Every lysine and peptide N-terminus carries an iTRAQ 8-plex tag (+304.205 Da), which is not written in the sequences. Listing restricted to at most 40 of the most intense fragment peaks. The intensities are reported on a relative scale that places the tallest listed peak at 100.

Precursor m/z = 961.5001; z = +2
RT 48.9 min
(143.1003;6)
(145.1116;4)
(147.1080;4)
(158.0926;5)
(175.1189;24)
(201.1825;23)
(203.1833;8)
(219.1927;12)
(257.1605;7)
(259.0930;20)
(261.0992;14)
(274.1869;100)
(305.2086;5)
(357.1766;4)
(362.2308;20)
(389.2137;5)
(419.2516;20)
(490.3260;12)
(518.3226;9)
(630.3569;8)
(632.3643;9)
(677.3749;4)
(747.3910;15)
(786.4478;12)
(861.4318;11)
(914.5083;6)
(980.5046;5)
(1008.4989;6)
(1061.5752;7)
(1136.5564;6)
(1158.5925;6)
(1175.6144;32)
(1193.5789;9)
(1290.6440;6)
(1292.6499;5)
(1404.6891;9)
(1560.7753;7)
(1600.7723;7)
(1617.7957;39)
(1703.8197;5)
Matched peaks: y1 at 175.12; y2 at 274.19; y3 at 389.21; y5 at 630.36; y7 at 786.45; y8 at 914.51; y9 at 1061.58; y10 at 1175.61; y11 at 1290.64; y12 at 1404.69; y14 at 1560.78; b1 at 362.23; b2 at 419.25; b3 at 518.32; b4 at 632.36; b5 at 747.39; b6 at 861.43; b7 at 1008.50; b8 at 1136.56; b9 at 1193.58; b10 at 1292.65; y1-NH3 at 158.09; y2-NH3 at 257.16; y10-NH3 at 1158.59; a3 at 490.33; a7 at 980.50; LQN[Deamidated] internal at 357.18
Matches: {"GGVNDNFQGVLQN[Deamidated]VR": "near certain, 99%"}
Modifications: deamidation on N13; Chemical formula: C75[13C]7H132N25[15N]O27; Explained intensity: 70%; Backbone bonds with an ion: 13 of 14; Precursor neutral mass: 1920.986 Da; Order not fixed by the main ion series: L11-Q12

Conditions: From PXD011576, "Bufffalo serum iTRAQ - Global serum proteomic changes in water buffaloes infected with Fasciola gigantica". This sample is of Bos taurus origin. The study examines how infection with the liver fluke Fasciola gigantica changes the serum proteome of water buffaloes, in search of diagnostic biomarkers. Infected and mock-infected buffaloes were sampled at 3, 42 and 70 days post-infection, and pooled serum samples were compared by iTRAQ 8-plex labelling. Selected proteins were then validated by PRM. Conditions of this sample: material: serum; extract: abundant protein depletion (ProteoMiner), tryptic peptides. Proteins were proteolysed with trypsin. Mass spectrometer LTQ Orbitrap, fragmentation HCD.